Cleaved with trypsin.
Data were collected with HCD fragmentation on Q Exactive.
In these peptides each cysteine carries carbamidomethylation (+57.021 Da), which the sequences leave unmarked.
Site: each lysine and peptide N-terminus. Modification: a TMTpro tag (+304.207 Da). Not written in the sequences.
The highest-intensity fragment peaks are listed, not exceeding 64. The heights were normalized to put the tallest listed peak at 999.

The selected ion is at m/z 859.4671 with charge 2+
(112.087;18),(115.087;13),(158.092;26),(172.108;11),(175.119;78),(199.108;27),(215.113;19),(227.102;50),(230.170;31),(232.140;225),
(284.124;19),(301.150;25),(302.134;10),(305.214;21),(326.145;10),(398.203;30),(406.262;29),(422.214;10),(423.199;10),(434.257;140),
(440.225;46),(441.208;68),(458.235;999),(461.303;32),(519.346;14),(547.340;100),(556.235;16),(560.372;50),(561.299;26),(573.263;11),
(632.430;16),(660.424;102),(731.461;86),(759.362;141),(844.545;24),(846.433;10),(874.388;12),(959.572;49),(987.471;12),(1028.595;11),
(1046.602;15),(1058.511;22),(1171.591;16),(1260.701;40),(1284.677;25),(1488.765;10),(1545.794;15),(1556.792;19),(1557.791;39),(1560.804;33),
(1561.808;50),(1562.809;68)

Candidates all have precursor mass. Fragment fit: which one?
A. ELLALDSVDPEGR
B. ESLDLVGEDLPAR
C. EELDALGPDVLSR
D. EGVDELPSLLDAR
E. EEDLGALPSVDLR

A
Ion matches (b and y): 18 for A, 3 for B, 3 for C, 3 for D and 3 for E.

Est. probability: 0.99
Interpreted peaks: {"y4": 458.235, "y2": 232.140, "y7": 759.362, "b1": 434.257, "b3": 660.424, "b2": 547.340, "b4": 731.461, "y1": 175.119, "y4-NH3": 441.208, "int(PE)": 227.102, "b6": 959.572, "y4-H2O": 440.225, "b9": 1260.701, "a1": 406.262, "int(PE-CO)": 199.108, "y1-NH3": 158.092, "y12": 1284.677, "b5": 844.545, "y10": 1058.511, "intact tag": 305.214, "int(PEG)": 284.124, "y2-NH3": 215.113, "imm. R-NH3": 112.087, "y5-NH3": 556.235, "y11": 1171.591, "a3": 632.430, "b7": 1046.602, "a2": 519.346, "y8": 874.388, "y9": 987.471, "b7-H2O": 1028.595, "y5": 573.263, "int(DSV)": 302.134}